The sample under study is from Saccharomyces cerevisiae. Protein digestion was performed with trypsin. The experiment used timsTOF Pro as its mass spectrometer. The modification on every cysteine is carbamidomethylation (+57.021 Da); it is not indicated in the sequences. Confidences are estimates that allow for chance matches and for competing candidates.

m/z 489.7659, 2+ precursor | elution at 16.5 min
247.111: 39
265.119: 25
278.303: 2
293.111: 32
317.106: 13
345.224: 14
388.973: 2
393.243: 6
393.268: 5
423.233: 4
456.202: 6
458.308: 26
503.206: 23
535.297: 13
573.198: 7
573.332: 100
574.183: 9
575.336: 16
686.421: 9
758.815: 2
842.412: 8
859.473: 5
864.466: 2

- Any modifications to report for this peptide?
  No modifications to list.

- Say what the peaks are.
  a2 265.12, b2 293.11, y3 345.22, y4 458.31, b4-H2O 503.21, y5 573.33, y6 686.42

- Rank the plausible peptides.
  EYLDLVAR, very strong

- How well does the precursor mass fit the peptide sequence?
  The calculated m/z equals 489.7664; accordingly, the error equals -1.0 ppm.